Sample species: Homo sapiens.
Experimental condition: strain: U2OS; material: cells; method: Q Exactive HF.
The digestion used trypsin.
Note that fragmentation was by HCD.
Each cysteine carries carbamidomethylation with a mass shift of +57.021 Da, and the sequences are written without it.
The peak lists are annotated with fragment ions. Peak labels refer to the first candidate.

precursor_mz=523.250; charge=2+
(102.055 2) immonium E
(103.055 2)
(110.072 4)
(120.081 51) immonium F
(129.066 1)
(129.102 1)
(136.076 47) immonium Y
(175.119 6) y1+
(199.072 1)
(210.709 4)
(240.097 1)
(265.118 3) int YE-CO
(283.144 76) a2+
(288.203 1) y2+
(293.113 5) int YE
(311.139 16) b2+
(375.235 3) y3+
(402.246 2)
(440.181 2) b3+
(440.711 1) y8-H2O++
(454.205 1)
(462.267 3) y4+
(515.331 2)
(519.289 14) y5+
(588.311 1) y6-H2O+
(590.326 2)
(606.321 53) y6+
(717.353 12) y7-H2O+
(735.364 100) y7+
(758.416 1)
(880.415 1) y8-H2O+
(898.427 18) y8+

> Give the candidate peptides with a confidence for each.
FYESGSSLR
Est. probability: 0.99

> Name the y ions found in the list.
y1, y2, y3, y4, y5, y6, y7 and y8.